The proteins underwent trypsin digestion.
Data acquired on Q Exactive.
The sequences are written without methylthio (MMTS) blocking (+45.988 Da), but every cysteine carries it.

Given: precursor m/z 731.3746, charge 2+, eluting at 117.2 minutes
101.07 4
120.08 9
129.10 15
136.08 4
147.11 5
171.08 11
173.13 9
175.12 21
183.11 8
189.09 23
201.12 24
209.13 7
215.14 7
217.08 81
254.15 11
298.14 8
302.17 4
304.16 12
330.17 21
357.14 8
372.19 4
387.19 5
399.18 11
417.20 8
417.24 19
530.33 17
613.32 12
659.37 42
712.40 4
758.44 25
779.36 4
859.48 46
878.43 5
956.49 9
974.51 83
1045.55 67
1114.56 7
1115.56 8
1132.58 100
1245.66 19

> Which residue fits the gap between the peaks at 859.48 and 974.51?
Observed difference: 115.03. Matching residue: aspartate (D). Residue mass: 115.03.

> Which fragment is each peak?
y1+ +R at 175.12; y2+ +E at 304.16; y3+ +I at 417.24; y4+ +L at 530.33; y5+ +E at 659.37; y6+ +V at 758.44; y7+ +T at 859.48; y8+ +D at 974.51; y9+ +A at 1045.55; y10+ +S at 1132.58; y11+ +L at 1245.66; b2+ +TD at 217.08; b3+ +L at 330.17; b4+ +S at 417.20; y8-H2O+ at 956.49; y10-NH3+ at 1115.56; b4-H2O+ at 399.18; a2+ at 189.09; a3+ at 302.17; int. LS-CO at 173.13; int. LS-H2O at 183.11; int. LS at 201.12; int. DLSA at 387.19

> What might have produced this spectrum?
TDLSADTVELIER
Match probability: 0.99

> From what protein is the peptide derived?
Y' element ATP-dependent helicase YJL225C (YJL225C, P40889), residues 1064 to 1076 (other genes whose proteins hold it: 13).